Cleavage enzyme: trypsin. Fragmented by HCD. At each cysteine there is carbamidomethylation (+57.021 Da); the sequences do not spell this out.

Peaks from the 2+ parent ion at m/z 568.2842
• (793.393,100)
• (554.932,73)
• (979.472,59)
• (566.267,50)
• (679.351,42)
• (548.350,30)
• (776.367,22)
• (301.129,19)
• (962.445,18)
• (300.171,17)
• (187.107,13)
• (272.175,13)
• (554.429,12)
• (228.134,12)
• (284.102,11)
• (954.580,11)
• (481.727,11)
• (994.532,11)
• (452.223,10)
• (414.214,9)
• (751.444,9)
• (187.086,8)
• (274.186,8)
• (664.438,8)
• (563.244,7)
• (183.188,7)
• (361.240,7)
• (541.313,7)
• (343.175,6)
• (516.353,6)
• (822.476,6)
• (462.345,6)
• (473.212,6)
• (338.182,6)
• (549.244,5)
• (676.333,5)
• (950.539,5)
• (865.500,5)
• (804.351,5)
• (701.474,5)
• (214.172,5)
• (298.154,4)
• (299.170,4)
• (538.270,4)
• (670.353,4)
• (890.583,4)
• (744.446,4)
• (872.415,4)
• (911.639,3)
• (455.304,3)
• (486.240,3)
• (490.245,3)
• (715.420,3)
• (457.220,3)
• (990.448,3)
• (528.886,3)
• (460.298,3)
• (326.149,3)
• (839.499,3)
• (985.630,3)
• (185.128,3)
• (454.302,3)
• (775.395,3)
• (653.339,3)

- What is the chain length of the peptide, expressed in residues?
  Residues: 8.

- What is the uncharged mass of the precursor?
  From (m/z − 1.00728) × 2 we get 1134.554 Da.

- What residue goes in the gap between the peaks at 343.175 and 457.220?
  A residue mass of 114.043, that of asparagine (N), matches the observed gap of 114.045.

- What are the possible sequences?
  #1 (carb)-LWNLNNYR, probability 99%

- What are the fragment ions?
  - int. NL, 228.134
- int. WN, 301.129
- y2, 338.182
- b2, 343.175
- int. WNL, 414.214
- y3, 452.223
- b3, 457.220
- y7-NH3++, 481.727
- y7++, 490.245
- y4-NH3, 549.244
- y4, 566.267
- y5, 679.351
- y6-NH3, 776.367
- y6, 793.393
- y7-NH3, 962.445
- y7, 979.472